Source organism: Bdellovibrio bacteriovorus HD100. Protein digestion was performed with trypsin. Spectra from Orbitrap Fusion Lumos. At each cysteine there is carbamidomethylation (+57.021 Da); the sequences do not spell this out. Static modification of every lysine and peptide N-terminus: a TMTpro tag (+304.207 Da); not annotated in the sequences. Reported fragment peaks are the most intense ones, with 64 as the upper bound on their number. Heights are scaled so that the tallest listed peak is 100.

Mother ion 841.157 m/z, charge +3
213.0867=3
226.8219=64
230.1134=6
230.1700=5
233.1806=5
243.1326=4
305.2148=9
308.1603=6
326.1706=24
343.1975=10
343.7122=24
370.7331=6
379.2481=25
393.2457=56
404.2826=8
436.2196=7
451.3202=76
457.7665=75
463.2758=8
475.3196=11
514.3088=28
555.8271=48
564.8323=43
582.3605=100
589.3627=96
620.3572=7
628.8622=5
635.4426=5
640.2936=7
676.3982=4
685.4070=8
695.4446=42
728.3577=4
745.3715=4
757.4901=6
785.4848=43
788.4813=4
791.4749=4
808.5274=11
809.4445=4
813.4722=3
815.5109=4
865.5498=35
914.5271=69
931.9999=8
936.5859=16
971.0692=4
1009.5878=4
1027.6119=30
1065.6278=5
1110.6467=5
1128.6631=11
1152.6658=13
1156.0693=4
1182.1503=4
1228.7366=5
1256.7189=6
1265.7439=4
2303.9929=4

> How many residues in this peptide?
Peptide length = 18 residues.

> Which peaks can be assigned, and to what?
* 451.3202 = y1
* 582.3605 = y2
* 695.4446 = y3
* 808.5274 = y4
* 865.5498 = y5
* 936.5859 = y6
* 1065.6278 = y7
* 1152.6658 = y8
* 1265.7439 = y9
* 404.2826 = b1
* 475.3196 = b2
* 589.3627 = b3
* 785.4848 = b5
* 914.5271 = b6
* 1027.6119 = b7
* 1128.6631 = b8
* 1256.7189 = b9
* 1110.6467 = b8-H2O
* 757.4901 = a5
* 230.1134 = int TQ
* 243.1326 = int EI
* 308.1603 = int PVE-H2O
* 326.1706 = int PVE
* 343.1975 = int ITQ
* 305.2148 = whole tag

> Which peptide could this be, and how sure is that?
1. VANPVEITQISEAGLIMK, 99%

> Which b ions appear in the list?
b1, b2, b3, b5, b6, b7, b8 and b9.